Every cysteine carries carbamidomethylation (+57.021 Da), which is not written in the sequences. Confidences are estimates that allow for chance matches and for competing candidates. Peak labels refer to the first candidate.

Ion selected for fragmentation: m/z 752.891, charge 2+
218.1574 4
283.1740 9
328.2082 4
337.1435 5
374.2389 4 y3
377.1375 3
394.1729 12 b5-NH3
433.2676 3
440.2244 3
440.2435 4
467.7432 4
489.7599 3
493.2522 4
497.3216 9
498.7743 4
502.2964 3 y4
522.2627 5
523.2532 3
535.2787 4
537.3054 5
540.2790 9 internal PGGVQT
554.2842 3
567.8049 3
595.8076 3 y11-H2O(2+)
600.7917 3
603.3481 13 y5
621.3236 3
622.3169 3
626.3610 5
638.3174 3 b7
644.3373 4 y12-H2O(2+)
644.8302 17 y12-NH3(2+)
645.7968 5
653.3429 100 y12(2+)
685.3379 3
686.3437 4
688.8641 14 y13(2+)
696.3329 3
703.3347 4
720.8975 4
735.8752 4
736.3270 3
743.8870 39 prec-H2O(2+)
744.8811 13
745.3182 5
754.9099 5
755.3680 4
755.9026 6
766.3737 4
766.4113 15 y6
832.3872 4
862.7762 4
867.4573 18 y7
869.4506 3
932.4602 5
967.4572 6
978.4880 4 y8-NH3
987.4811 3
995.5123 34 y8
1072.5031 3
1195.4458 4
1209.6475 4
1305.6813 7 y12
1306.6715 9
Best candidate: QAPGGVQTYTQNIK - firm
PTMs: none
Chemical formula: C65H105N19O22
Calculated mass: 1503.7682 Da
Cleavages seen: 8 of 13
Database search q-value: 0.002
Order taken from the database: P3-V6, N12-K14

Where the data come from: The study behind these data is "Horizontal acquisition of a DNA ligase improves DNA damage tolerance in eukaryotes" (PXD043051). In terms of species, the sample is from Adineta vaga. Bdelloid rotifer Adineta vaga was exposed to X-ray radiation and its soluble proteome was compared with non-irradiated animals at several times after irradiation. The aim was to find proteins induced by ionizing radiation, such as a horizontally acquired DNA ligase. Conditions of this sample: material: whole animal soluble protein extract. Digest: trypsin. Instrument: timsTOF Pro.